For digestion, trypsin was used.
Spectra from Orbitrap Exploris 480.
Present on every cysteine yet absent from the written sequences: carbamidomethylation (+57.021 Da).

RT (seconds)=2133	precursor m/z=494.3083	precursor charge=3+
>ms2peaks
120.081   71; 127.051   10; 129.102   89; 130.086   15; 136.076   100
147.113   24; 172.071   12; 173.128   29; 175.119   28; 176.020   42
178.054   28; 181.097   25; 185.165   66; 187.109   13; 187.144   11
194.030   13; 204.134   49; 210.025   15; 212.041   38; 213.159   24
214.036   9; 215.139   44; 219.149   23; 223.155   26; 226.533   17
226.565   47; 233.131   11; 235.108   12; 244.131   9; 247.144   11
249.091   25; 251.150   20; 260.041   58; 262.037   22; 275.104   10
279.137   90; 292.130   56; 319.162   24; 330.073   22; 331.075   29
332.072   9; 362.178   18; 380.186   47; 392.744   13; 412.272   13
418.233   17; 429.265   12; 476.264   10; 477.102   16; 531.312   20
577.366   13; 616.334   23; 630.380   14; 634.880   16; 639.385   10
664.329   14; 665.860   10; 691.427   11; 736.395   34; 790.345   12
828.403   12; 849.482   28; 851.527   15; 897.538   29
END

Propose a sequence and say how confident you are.
VLDKKGPIVIVDGK
Confidence: high, 99%

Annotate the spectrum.
147.11 is y1; 204.13 is y2; 319.16 is y3; 418.23 is y4; 531.31 is y5; 630.38 is y6; 897.54 is y9; 577.37 is y11 2+; 634.88 is y12 2+; 691.43 is y13 2+; 213.16 is b2; 851.53 is b8; 639.39 is b12 2+; 129.10 is y1-H2O; 130.09 is y1-NH3; 187.11 is y2-NH3; 185.17 is a2